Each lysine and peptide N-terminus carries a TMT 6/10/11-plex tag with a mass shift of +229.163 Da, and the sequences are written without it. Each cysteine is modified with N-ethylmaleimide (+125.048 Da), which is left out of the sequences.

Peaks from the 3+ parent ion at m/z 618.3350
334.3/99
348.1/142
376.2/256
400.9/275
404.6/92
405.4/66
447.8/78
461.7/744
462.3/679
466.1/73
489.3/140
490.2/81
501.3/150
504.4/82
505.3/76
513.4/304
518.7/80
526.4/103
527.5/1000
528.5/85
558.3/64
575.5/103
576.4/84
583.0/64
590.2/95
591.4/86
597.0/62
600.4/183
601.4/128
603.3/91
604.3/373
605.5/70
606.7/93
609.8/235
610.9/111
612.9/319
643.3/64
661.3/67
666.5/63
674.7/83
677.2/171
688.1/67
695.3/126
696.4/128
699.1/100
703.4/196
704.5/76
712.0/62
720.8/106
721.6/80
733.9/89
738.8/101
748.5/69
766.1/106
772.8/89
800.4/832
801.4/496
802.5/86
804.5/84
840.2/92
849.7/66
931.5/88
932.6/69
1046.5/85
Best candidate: GVDGHLNMPVCK, 99%
Mods: only the fixed ones
Formula: C75[13C]8H135N19[15N]2O22S2
Calculated monoisotopic mass: 1851.9741 Da
Error: +4.9 ppm
Explained intensity: 47%
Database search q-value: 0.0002
From protein: General transcription factor 3C polypeptide 1 (Gtf3c1, Q8K284)
Location: 1976-1987
Neutral mass: 1851.983 Da
Labelled peaks:
- y1, 376.2
- y2, 604.3
- y3, 703.4
- y4, 800.4
- y4(2+), 400.9
- y5, 931.5
- b3, 501.3
- b4, 558.3
- b5, 695.3
- b5(2+), 348.1
- b7(2+), 461.7
- b8(2+), 527.5
- y2+i, 605.5
- y3+i, 704.5
- y4+i, 801.4

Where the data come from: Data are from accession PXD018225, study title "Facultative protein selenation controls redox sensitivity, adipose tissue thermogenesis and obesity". Sample species: Mus musculus. The protease used was trypsin. Fragmentation: CID; instrument: LTQ Orbitrap Velos. Low-resolution MS/MS; allow 0.5 m/z on fragment masses.